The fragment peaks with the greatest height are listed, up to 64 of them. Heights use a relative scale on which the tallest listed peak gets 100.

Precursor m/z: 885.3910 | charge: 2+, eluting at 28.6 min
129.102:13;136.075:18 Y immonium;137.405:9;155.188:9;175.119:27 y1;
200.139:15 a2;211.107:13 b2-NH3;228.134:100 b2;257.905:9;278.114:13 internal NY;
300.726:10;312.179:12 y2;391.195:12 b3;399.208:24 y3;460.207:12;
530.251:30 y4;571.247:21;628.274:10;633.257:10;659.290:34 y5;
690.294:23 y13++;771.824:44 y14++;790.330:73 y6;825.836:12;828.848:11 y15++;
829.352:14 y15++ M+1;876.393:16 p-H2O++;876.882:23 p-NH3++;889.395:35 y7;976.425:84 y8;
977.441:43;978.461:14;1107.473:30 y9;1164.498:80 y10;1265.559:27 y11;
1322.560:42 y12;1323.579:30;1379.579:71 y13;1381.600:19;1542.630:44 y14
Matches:
- LNYGGTGMSVMEMSHR: 99%
Molecular formula: C72H116N22O24S3
Error: -1.2 ppm
Explained intensity: 81%
Bonds covered: 15 of 15
Source protein: Phosphoserine aminotransferase (serC, A0A4P9CB50)
Precursor neutral mass: 1768.767 Da
Termini: one end was not made by the enzyme
Order not shown by the fragments: none

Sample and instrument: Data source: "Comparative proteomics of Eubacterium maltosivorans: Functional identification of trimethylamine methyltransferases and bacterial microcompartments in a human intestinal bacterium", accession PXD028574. Taxonomy: Eubacterium maltosivorans. Cell pellets were sonicated, reduced (DTT), denatured (urea), alkylated (acrylamide), cleaned up by PAC on speedbeads, trypsin-digested overnight; peptides analysed by nanoLC-MS/MS on an Orbitrap Exploris 480. Conditions of this sample: material: cells; medium: basal medium with 2.5 g/L peptone and 2.5 g/L yeast extract; time: late exponential phase. Proteolysis was carried out with trypsin. Spectra were acquired by HCD fragmentation; the instrument was Orbitrap Exploris 480.